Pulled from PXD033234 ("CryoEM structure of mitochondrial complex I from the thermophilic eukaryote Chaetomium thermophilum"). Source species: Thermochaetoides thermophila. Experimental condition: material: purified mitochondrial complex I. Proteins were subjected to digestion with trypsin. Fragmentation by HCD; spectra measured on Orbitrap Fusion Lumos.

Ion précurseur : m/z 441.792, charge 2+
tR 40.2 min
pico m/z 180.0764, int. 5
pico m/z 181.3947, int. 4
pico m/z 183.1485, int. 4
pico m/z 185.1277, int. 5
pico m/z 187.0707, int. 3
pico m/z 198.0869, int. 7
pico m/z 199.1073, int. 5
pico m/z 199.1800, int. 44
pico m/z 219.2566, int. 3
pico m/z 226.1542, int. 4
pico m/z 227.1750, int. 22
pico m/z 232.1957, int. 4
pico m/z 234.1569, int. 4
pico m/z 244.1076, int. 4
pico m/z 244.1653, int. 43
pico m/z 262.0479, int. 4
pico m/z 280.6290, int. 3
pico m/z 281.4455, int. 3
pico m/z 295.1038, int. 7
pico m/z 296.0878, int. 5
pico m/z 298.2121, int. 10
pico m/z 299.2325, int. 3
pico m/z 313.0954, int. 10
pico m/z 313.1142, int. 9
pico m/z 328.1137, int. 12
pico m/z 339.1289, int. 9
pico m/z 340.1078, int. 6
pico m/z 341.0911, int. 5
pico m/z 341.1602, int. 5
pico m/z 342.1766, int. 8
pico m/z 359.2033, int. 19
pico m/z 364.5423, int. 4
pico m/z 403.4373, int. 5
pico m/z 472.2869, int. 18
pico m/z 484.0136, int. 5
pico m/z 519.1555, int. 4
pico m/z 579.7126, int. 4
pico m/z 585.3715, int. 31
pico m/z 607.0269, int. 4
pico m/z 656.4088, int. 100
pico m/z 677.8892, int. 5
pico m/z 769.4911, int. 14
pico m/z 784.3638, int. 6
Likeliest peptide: LLAILPSR - 99%
Mods: none
Backbone bonds with an ion: 5 of 7
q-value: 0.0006
Species: Chaetomium thermophilum
Precursor neutral mass: 881.569 Da
Order not fixed by the main ion series: P6-R8
Labelled peaks: int(LA) 185.1277, a2 199.1800, b2 227.1750, b3 298.2121, y3-NH3 342.1766, y3 359.2033, y4 472.2869, y5 585.3715, y6 656.4088, y7 769.4911